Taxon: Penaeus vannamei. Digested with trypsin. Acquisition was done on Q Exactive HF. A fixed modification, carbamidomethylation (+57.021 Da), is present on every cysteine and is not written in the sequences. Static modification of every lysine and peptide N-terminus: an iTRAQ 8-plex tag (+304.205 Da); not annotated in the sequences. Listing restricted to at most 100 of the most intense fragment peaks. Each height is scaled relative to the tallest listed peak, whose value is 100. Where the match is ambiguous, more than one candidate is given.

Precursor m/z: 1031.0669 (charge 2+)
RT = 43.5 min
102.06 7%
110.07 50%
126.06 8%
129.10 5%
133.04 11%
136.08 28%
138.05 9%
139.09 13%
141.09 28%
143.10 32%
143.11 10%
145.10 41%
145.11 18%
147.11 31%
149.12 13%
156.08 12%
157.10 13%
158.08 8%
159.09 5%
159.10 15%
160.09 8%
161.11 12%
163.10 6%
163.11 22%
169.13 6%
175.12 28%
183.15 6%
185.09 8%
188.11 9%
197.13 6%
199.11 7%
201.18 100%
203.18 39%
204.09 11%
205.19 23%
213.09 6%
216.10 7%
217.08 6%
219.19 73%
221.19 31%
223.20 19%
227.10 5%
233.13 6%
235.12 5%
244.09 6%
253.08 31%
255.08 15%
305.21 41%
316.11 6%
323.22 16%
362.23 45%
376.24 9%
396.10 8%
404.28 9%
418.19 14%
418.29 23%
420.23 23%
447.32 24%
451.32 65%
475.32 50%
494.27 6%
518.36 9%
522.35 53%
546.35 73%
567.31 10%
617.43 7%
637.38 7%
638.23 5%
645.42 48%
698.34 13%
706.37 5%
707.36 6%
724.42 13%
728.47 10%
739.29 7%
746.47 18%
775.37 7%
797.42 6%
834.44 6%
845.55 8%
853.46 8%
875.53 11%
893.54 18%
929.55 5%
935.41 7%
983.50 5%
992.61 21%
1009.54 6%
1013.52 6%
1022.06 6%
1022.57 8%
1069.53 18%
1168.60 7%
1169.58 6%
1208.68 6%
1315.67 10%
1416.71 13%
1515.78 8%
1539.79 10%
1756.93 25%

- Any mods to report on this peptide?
  No, nothing to report.

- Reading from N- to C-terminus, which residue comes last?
  Lysine, symbol K.

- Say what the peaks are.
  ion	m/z
y1 +K	451.32
y2 +A	522.35
y3 +D	637.38
y4 +S	724.42
y5 +E	853.46
y7 +SE	1069.53
y8 +V	1168.60
y9 +F	1315.67
y10 +T	1416.71
y11 +V	1515.78
b1 +G	362.23
b2 +L	475.32
b3 +A	546.35
b4 +V	645.42
b5 +T	746.47
b6 +F	893.54
b7 +V	992.61
b9 +SE	1208.68
b12 +ESD	1539.79
b5-H2O	728.47
b6-H2O	875.53
a2	447.32
a3	518.36
a4	617.43
prec-H2O^2	1022.06
prec-NH3^2	1022.57
immonium E	102.06

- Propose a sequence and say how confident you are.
  GLAVTFVSEESDAK (confident)